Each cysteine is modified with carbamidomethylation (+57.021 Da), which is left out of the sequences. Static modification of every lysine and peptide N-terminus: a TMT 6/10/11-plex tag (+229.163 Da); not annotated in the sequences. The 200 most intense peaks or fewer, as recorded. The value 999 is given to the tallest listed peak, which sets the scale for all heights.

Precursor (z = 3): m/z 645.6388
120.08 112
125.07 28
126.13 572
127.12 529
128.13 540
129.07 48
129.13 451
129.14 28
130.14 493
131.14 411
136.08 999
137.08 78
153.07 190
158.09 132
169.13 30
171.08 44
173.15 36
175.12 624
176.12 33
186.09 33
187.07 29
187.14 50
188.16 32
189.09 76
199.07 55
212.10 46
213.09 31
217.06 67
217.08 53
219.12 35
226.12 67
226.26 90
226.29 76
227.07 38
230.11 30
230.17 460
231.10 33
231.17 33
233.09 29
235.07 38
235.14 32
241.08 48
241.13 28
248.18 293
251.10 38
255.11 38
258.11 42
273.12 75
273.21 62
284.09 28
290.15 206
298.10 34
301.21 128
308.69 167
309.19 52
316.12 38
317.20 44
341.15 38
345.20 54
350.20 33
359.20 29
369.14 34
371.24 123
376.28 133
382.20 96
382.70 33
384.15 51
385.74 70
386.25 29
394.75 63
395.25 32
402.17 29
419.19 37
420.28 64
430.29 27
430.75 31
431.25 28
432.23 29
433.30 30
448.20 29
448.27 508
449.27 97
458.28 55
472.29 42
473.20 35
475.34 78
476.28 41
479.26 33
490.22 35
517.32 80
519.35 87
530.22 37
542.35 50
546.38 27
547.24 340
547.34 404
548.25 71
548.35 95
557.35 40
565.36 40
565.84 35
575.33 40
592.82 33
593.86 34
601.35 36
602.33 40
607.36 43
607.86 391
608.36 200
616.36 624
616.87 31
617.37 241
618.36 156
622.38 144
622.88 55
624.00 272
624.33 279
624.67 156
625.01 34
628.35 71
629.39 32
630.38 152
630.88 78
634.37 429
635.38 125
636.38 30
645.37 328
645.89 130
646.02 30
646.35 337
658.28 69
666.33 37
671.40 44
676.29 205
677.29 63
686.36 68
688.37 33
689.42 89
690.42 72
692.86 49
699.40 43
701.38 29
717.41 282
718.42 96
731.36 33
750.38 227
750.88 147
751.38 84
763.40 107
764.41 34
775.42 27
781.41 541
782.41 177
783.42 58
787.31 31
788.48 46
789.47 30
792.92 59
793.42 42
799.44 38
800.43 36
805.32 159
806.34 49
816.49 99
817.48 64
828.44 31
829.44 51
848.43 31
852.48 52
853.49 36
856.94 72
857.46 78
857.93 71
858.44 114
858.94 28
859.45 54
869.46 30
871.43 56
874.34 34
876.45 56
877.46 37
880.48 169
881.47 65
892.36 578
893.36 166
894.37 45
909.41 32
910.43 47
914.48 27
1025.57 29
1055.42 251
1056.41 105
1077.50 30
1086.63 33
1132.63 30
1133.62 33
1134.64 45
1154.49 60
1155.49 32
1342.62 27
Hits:
1) AFVSM[Oxidation]VYSEEGAEDR: firm, 99%
Precursor mass error: +0.8 ppm
Bond coverage: 14 of 14
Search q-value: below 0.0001
Taxon: Homo sapiens
Precursor neutral mass: 1933.895 Da
Residues the ladder does not order: none
Annotated peaks: 120.08: immonium F, 126.13: reporter, 127.12: reporter, 128.13: reporter, 129.07: internal GA, 129.13: reporter, 129.14: reporter, 130.14: reporter, 131.14: reporter, 136.08: immonium Y, 137.08: immonium Y M+1, 158.09: y1-17, 175.12: y1, 176.12: y1 M+1, 187.07: internal EG, 189.09: internal SE-28, 199.07: internal SE-18, 217.06: internal SM[Oxidation]-18, 217.08: internal SE, 230.17: tag ion, 231.17: tag ion M+1, 235.07: internal SM[Oxidation], 258.11: internal EGA, 273.12: y2-17, 273.21: a1, 290.15: y2, 298.10: internal EEG-18, 301.21: b1, 316.12: internal EEG, 419.19: y3, 420.28: a2, 448.27: b2, 449.27: b2 M+1, 473.20: y4-17, 490.22: y4, 519.35: a3, 530.22: y5-17, 547.24: y5, 547.34: b3, 548.25: y5 M+1, 548.35: b3 M+1, 616.36: b4-18, 617.37: b4-18 M+1, 634.37: b4, 635.38: b4 M+1, 636.38: b4 M+2, 658.28: y6-18, 676.29: y6, 677.29: y6 M+1, 717.41: b5-64, 718.42: b5-64 M+1, 763.40: b5-18, 781.41: b5, 782.41: b5 M+1, 805.32: y7, 852.48: a6, 874.34: y8-18, 880.48: b6, 892.36: y8, 893.36: y8 M+1, 894.37: y8 M+2, 1055.42: y9, 1154.49: y10, 1155.49: y10 M+1

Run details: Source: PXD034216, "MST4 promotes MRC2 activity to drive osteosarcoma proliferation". Sample: Homo sapiens. The sample was digested using trypsin. The instrument was Orbitrap Fusion, and the fragmentation method was HCD.